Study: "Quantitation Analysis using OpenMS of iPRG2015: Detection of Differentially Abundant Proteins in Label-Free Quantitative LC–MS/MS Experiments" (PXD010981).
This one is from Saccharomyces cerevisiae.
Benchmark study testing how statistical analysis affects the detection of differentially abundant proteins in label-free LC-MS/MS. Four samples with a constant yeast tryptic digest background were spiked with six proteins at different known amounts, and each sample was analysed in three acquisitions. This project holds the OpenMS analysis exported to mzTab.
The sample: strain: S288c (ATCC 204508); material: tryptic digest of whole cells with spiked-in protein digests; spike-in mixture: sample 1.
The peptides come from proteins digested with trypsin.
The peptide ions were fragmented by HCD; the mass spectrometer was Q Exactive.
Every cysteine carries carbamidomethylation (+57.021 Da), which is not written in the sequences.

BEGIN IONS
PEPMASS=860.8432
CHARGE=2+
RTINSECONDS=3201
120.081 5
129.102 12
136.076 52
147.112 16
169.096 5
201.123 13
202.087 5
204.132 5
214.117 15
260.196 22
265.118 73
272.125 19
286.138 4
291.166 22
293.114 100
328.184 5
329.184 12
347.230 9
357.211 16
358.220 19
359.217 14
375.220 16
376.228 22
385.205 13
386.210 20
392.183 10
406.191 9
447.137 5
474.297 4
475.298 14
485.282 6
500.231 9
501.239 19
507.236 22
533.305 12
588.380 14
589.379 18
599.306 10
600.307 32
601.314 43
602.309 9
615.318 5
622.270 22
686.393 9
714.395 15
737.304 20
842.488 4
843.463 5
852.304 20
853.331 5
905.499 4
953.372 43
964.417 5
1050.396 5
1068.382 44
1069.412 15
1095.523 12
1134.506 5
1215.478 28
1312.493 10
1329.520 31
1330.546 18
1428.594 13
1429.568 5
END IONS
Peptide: YEVNFDTDDDTDSGK
Conf.: very high
Modified residues: none
Formula: C71H101N17O33
Theoretical neutral mass: 1719.6748 Da
Explained intensity: 51%
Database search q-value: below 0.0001
Protein: Protein BCP1 (BCP1, Q06338)
Residues: 199-213
Organism: Saccharomyces cerevisiae
Residues whose order the peaks leave open: Y1-E2, T7-D8
Fragment ions:
293.114 → b2
265.118 → a2
136.076 → imm Y
1068.382 → y10
953.372 → y9
1329.520 → y12
1215.478 → y11
507.236 → y5
291.166 → y3
622.270 → y6
737.304 → y7
147.112 → y1
214.117 → internal VN
1428.594 → y13
129.102 → y1-H2O
1312.493 → y12-NH3
392.183 → b3
406.191 → y4
1050.396 → y10-H2O
447.137 → internal DTDD
204.132 → y2
120.081 → imm F